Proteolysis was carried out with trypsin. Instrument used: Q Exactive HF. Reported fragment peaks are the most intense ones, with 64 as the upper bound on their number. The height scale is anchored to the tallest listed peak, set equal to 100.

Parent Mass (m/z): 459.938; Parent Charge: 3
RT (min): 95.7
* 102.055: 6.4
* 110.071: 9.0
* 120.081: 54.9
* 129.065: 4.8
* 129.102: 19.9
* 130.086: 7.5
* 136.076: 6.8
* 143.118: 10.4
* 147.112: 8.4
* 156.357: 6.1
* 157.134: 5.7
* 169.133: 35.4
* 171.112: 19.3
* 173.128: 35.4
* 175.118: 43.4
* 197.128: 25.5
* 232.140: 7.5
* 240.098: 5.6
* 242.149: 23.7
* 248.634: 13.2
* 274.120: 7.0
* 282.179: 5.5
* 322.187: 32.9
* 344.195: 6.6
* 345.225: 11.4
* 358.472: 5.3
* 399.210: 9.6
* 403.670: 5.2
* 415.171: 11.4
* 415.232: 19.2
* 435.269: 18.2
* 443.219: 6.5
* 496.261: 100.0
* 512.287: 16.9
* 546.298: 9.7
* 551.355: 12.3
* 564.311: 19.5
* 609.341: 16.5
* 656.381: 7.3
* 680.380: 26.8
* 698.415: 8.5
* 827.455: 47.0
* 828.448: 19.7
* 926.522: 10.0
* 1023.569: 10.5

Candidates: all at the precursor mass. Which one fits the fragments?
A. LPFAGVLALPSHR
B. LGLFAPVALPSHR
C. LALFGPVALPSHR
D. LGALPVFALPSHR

It is D, LGALPVFALPSHR.

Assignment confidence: 99%
Interpreted peaks: 496.261 [y4] | 120.081 [imm(F)] | 827.455 [y7] | 175.118 [y1] | 169.133 [PV-28 internal] | 680.380 [y6] | 197.128 [PV internal] | 242.149 [b3] | 171.112 [b2] | 415.232 [PVFA internal] | 512.287 [y9^2] | 609.341 [y5] | 248.634 [y4^2] | 551.355 [b6] | 1023.569 [y9] | 143.118 [a2] | 926.522 [y8] | 399.210 [y3] | 110.071 [imm(H)] | 698.415 [b7] | 344.195 [PVF internal] | 282.179 [ALP internal] | 129.065 [GA internal]